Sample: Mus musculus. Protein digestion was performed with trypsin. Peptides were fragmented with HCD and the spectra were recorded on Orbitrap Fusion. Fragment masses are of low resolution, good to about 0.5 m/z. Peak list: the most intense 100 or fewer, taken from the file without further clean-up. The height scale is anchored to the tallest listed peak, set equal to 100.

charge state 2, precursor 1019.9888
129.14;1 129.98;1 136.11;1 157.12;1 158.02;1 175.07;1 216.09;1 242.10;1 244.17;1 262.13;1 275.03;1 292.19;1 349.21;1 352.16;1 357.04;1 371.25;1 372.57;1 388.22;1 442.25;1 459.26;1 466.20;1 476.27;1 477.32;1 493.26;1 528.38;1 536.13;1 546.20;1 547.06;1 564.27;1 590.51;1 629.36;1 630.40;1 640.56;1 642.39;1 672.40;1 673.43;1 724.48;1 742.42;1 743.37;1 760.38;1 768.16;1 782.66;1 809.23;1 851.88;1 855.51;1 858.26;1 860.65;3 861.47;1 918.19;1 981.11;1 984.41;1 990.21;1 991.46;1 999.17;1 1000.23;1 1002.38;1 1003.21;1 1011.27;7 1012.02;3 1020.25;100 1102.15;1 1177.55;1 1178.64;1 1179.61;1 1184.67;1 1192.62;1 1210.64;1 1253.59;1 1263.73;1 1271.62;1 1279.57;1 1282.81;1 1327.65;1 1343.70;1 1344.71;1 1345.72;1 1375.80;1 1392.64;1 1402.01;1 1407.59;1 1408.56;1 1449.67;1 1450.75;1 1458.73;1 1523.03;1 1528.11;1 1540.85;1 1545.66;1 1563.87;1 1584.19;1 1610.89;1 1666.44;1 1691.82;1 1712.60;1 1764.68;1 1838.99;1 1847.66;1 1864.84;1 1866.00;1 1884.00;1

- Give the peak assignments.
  {"1011.27": "precursor-H2O++", "860.65": "y16++", "175.07": "y1", "855.51": "y8", "918.19": "y17++", "1279.57": "y12", "1192.62": "y11", "984.41": "b9", "760.38": "b7", "476.27": "b4", "742.42": "b7-H2O", "782.66": "y15++", "629.36": "b6-H2O", "630.40": "b6-H2O 13C"}

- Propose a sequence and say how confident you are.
  FGDRNGLSHSLSGFSQSSR (confidence 0.99)

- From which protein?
  NF-kappa-B-activating protein (Nkap, Q9D0F4), residues 48 to 66.